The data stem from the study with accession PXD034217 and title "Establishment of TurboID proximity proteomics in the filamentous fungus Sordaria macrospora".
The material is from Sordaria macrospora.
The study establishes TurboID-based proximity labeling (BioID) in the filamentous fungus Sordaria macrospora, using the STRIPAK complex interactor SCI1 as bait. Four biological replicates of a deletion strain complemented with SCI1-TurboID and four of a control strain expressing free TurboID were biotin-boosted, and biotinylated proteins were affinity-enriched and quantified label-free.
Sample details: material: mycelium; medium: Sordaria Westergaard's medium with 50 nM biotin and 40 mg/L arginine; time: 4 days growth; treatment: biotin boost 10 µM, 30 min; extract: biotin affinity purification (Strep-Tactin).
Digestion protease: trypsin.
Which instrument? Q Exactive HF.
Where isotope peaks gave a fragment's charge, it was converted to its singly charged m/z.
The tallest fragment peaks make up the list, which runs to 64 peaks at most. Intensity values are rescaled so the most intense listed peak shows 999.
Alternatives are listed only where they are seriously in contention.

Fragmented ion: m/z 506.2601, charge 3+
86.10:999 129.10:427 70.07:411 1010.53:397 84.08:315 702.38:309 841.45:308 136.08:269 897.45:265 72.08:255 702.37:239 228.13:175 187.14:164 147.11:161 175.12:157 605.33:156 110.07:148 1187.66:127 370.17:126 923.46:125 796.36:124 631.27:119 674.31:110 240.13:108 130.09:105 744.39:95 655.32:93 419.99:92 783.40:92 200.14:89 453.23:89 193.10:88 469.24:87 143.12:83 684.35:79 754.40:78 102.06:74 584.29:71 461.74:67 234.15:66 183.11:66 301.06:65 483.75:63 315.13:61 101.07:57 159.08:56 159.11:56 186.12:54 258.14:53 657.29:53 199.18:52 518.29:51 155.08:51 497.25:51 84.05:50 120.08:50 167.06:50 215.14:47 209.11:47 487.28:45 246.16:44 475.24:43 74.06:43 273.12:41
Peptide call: GSDKNEALPSANVSK (90%)
Precursor mass error: +3.7 ppm | Share of listed intensity explained: 45% | Protein match: Chitin synthase (SMACR_03109, A0A8S8ZZ70) | Protein's organism: Sordaria macrospora | Precursor neutral mass: 1515.758 Da
Assigned peaks: [(86.10, "imm. L/I"), (129.10, "y1-H2O"), (70.07, "imm. P"), (84.08, "imm. K-NH3"), (702.38, "y7"), (72.08, "imm. V"), (147.11, "y1"), (605.33, "y6"), (370.17, "b4-H2O"), (631.27, "b6"), (130.09, "y1-NH3"), (469.24, "internal PSANV"), (102.06, "imm. E"), (234.15, "y2"), (315.13, "internal NEA"), (518.29, "y5"), (84.05, "imm. E-H2O"), (74.06, "y1++"), (273.12, "internal SAN")]